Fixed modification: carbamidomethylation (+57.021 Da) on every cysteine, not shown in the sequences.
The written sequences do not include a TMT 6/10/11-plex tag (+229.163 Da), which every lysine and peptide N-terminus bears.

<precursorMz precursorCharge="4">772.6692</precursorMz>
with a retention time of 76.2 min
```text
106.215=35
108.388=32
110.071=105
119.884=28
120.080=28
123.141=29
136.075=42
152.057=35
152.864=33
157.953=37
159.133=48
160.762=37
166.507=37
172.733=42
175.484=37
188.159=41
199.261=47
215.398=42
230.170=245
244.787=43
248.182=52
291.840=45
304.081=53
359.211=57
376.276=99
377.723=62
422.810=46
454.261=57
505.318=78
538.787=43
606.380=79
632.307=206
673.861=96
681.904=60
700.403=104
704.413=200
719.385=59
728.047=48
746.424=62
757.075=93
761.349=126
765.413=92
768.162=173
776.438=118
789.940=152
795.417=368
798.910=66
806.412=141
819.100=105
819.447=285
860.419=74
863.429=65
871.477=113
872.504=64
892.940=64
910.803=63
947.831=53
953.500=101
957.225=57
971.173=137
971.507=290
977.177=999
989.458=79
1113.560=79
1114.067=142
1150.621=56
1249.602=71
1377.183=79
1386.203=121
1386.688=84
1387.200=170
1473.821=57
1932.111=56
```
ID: GTEDEVEKYSESVKDAQEK [99%]
Modified residues: only the fixed ones; Formula: C122[13C]16H223N27[15N]4O47; Calculated mass: 3086.6431 Da; Precursor error: +1.5 ppm; Bonds covered: 13 of 18; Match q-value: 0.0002; Protein's organism: Felis catus; Precursor neutral mass: 3086.648 Da; Residues whose order the peaks leave open: G1-D4, S12-K14
Fragment matches:
376.28: y1+
505.32: y2+
704.41: y4+
819.45: y5+
681.90: y8++
746.42: y9++
789.94: y10++
871.48: y11++
700.40: y12+++
776.44: y14+++
632.31: b4+
761.35: b5+
860.42: b6+
989.46: b7+
673.86: b8++
798.91: b10++
863.43: b11++
757.08: b14+++
795.42: b15+++
819.10: b16+++
1473.82: y9-H2O+
768.16: precursor-H2O++++
136.08: imm Y
230.17: intact tag

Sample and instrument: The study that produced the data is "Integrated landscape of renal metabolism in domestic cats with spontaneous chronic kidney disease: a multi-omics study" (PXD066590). The sample was taken from Felis catus. Sample conditions: material: kidney medulla. Cleavage enzyme: trypsin. Instrument for these spectra: Orbitrap Fusion Lumos.